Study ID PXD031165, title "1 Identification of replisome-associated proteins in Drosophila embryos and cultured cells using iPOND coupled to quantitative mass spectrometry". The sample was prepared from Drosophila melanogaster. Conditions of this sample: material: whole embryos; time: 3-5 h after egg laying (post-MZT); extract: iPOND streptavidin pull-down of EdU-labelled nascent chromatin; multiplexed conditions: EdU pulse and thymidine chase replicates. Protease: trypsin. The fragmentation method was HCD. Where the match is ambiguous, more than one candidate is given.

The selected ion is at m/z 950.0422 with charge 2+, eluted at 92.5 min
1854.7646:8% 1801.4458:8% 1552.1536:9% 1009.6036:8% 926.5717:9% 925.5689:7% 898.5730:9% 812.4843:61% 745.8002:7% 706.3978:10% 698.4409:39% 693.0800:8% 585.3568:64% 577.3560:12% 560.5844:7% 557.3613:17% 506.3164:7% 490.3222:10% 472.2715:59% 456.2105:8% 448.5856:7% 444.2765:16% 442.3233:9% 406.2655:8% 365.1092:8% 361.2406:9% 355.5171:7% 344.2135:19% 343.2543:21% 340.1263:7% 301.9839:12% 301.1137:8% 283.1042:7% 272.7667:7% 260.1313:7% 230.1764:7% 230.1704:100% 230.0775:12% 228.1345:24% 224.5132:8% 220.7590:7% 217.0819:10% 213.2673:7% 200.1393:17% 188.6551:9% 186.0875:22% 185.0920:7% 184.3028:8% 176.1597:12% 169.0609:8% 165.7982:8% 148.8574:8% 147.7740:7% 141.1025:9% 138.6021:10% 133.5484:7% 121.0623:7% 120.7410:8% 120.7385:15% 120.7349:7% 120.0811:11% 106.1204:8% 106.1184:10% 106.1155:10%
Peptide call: [+229.1629]-NQILNLTTDNANILL [low, 60%]
What each peak is: 230.1704 = tag ion; 301.1137 = int(DNA); 344.2135 = b1; 444.2765 = a2; 472.2715 = b2; 557.3613 = a3; 585.3568 = b3; 698.4409 = b4; 812.4843 = b5; 925.5689 = b6